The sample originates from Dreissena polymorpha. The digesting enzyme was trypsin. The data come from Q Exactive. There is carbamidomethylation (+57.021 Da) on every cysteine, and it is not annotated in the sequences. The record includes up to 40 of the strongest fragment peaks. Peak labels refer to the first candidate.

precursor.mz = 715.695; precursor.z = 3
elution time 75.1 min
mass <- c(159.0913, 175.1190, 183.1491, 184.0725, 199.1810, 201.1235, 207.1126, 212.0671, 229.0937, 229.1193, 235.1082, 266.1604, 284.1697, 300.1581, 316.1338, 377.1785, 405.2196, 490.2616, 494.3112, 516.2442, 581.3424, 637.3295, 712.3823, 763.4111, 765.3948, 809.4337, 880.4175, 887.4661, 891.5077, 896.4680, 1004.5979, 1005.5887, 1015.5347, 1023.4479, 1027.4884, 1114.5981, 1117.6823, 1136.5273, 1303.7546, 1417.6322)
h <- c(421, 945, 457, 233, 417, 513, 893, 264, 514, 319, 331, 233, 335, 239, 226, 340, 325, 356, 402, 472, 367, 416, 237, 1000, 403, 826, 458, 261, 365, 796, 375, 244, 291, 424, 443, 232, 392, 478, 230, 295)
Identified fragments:
ion	m/z
a2+	207.1126
b2+	235.1082
y2-H2O+	266.1604
y2+	284.1697
internal SPM	316.1338
y7++	405.2196
y4+	494.3112
y5+	581.3424
y6+	712.3823
y7+	809.4337
y8+	896.4680
b8+	1023.4479
b9+	1136.5273
Candidate: SFEEKLCELISPMSPLHK [firm, 99%]
PTMs: only the fixed ones | Molecular formula: C95H153N23O29S2 | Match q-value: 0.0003 | Taxon: Dreissena polymorpha | Observed mass: 2144.063 Da